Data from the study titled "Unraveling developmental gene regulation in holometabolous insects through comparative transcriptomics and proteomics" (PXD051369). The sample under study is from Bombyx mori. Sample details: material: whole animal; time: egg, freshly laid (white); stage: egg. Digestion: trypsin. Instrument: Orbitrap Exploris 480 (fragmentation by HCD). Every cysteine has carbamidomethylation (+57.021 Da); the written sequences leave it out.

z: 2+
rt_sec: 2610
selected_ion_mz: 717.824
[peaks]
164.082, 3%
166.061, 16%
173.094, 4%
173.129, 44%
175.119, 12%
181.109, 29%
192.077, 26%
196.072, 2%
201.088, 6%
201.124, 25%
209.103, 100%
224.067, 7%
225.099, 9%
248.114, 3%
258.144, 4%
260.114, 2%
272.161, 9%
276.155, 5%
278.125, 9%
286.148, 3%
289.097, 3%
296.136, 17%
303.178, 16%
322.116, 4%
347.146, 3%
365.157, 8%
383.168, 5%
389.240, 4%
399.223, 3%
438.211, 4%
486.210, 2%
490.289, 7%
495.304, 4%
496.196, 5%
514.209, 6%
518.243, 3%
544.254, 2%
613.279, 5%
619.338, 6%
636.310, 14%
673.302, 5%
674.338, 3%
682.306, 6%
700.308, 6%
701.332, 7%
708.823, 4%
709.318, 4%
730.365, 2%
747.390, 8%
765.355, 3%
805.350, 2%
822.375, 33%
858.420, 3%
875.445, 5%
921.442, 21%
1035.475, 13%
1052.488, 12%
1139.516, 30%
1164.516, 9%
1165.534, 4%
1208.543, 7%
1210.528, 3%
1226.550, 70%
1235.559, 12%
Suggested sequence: AHSSMVGEGFEQR
Match probability: 99%
Share of listed intensity explained: 62%; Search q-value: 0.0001
Annotation:
b2: 209.103
y11: 1226.550
y7: 822.375
y10: 1139.516
a2: 181.109
y8: 921.442
b3: 296.136
y2: 303.178
y5: 636.310
y9: 1052.488
y1: 175.119
int(HS): 225.099
b3-H2O: 278.125
b4-H2O: 365.157
y11-H2O: 1208.543
y12++: 682.306
b5: 514.209
b5-H2O: 496.196
b6: 613.279
b4: 383.168
y12-H2O++: 673.302
p-NH3++: 709.318
p-H2O++: 708.823
y6: 765.355
y2-NH3: 286.148
a5: 486.210
y7-NH3: 805.350
Probably mixed in: SLAECQQETLEK [z=2] - b2 201.124, b3 272.161, y2 276.155, y3 389.240, y4 490.289, y6 747.390, y7 875.445, y8 1035.475, y9 1164.516, y10 1235.559